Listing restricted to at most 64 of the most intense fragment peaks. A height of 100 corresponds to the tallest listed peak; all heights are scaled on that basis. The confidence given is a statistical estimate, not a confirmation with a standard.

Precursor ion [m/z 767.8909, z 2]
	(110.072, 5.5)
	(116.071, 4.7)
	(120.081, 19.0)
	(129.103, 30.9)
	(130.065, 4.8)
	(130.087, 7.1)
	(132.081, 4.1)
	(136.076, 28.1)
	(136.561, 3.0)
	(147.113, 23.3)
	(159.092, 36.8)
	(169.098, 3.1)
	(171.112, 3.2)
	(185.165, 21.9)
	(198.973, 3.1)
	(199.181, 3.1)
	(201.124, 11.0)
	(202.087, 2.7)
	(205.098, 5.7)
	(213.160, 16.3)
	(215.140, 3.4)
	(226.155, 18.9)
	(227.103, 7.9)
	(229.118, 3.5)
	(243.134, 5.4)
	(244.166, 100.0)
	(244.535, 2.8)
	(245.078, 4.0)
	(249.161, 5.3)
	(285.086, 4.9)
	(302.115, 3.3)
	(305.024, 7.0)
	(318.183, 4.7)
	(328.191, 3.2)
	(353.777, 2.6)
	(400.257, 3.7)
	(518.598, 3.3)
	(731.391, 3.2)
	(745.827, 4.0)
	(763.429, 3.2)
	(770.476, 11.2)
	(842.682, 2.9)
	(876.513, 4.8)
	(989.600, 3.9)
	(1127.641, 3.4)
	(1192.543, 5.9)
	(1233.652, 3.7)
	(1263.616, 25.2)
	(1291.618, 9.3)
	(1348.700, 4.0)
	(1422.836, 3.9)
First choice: WDDELLDILGVPK, carrying a sodium ion in place of a proton (+21.982 Da) at an undetermined site (confidence 0.90)
Source protein: Glycerol kinase (glpK, P18157)
Fragment matches: 129.10 y1-H2O, 130.09 y1-NH3, 147.11 y1, 159.09 imm W, 171.11 internal LG, 215.14 internal EL-CO, 226.16 y2-H2O, 243.13 internal EL, 244.17 y2, 245.08 internal DE, 302.12 b2, 400.26 y4, 763.43 y7, 876.51 y8, 989.60 y9, 1192.54 b10, 1233.65 y11, 1263.62 a11, 1291.62 b11, 1348.70 y12

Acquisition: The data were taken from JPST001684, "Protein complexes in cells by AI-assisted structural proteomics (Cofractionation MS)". Organism of origin: Bacillus subtilis subsp. subtilis str. 168. The protease used was trypsin. Instrument = Q Exactive.